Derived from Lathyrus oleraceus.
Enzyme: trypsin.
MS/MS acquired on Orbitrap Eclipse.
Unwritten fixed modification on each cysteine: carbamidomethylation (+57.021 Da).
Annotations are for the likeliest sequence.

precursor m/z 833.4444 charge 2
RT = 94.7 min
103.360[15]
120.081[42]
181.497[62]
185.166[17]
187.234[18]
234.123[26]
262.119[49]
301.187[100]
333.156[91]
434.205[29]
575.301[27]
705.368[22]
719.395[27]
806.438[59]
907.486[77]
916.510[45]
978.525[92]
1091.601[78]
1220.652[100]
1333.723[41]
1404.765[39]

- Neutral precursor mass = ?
  A neutral mass of 1664.874 Da follows from (m/z − 1.00728) × 2.

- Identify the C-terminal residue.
  The residue is arginine (R).

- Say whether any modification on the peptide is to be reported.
  Modifications to report: none.

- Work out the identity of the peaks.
    120.08 F immonium
  234.12 a2
  262.12 b2
  333.16 b3
  719.40 y7
  806.44 y8
  907.49 y9
  978.53 y10
  1091.60 y11
  1220.65 y12
  1333.72 y13
  1404.77 y14

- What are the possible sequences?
  NFALELATSSLASVSR
Confidence in the match: 99%

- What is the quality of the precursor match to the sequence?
  The computed m/z is 833.4440; the error is therefore +0.5 ppm.